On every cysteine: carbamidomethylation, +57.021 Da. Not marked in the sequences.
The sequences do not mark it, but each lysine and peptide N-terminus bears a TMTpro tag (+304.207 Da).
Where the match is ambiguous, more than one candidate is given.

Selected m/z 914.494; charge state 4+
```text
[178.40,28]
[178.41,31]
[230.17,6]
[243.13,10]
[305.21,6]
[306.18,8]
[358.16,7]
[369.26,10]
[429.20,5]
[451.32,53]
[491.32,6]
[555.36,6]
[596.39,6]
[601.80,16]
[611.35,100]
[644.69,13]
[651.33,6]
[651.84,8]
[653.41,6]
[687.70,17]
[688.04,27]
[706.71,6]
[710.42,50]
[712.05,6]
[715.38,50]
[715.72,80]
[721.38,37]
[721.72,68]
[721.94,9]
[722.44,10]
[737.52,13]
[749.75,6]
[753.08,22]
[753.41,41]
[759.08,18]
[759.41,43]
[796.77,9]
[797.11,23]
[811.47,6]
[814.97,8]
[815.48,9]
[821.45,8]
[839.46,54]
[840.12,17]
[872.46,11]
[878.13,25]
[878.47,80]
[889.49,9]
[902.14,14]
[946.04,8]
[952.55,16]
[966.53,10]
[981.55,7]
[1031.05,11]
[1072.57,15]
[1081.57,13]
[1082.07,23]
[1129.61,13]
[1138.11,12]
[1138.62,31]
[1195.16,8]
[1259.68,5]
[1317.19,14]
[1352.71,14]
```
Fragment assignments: 451.32 y1 +K, 611.35 y2 +C, 306.18 y2²⁺, 710.42 y3 +V, 839.46 y4 +E, 952.55 y5 +I, 1138.62 y7 +DA, 737.52 b1 +K, 369.26 b1²⁺, 491.32 b3²⁺ +PF, 596.39 b5²⁺ +PI, 653.41 b6²⁺ +N, 721.94 b7²⁺ +H, 814.97 b9²⁺ +GE, 966.53 b12²⁺ +TSD, 644.69 b12³⁺, 1031.05 b13²⁺ +E, 687.70 b13³⁺, 1081.57 b14²⁺ +T, 721.38 b14³⁺, 1138.11 b15²⁺ +L, 759.08 b15³⁺, 796.77 b16³⁺ +L, 878.13 b18³⁺ +ED, 821.45 y4-H2O, 1072.57 b14-H2O²⁺, 1129.61 b15-NH3²⁺, 243.13 internal LE, 358.16 internal LED, 429.20 internal LEDA, 305.21 cleaved tag, 688.04 b13³⁺ iso1, 721.72 b14³⁺ iso1, 722.44 b7²⁺ iso1, 759.41 b15³⁺ iso1, 797.11 b16³⁺ iso1, 815.48 b9²⁺ iso1, 1082.07 b14²⁺ iso1
Top candidate: KPFPINHGETSDETLLEDAIEVCK
Conf.: 99%
PTMs: only the fixed ones
Calculated monoisotopic mass: 3653.9432 Da
Matched intensity: 61%
From protein: Ubiquitin carboxyl-terminal hydrolase isozyme L3 (UCHL3, P15374)
Protein positions: 187-210
Species: Homo sapiens
Stretches of unproven order: P2-F3, P4-I5, G8-E9, T10-D12

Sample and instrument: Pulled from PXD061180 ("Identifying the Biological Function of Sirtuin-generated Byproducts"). Sample origin: Homo sapiens. Experimental condition: strain: HCT116; material: cell lysate; extract: soluble fraction after 48-58 °C heat gradient; multiplexed treatments: water control, O-acetyl-ADP-ribose, ADP-ribose, nicotinamide, NAD, AMP (1 mM each). Proteins were digested with trypsin. Recorded with HCD fragmentation (instrument: Orbitrap Fusion Lumos).